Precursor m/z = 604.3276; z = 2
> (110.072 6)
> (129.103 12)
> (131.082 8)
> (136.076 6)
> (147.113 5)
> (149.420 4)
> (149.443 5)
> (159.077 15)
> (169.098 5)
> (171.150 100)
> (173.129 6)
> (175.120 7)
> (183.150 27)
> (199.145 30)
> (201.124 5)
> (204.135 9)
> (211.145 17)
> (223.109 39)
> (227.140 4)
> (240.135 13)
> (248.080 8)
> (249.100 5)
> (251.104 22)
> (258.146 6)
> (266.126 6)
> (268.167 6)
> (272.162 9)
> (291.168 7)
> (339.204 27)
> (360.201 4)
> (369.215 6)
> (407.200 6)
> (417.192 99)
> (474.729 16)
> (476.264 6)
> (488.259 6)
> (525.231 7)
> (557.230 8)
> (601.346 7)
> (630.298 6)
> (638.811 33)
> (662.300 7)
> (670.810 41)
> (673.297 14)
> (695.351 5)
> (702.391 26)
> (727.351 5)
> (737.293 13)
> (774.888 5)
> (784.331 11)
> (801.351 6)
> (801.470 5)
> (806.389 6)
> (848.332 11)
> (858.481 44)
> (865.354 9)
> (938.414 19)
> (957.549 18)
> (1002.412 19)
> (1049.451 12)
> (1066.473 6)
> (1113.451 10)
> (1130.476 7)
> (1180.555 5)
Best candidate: SYVGVTLQGQR
ID confidence: 99%
Close rivals: n/a
Molecular formula: C52H86N16O17
Calculated mass: 1206.6357 Da
Bond coverage: 8 of 10
Ions assigned:
136.076: immonium Y
175.120: y1
223.109: a2
240.135: internal GVT-H2O
251.104: b2
258.146: internal GVT
360.201: y3
407.200: b4
488.259: y4
601.346: y5
702.391: y6
801.470: y7
858.481: y8
957.549: y9

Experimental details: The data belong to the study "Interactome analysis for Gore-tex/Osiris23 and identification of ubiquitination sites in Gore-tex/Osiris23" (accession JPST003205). Species: Drosophila melanogaster. Protease for the digest: trypsin.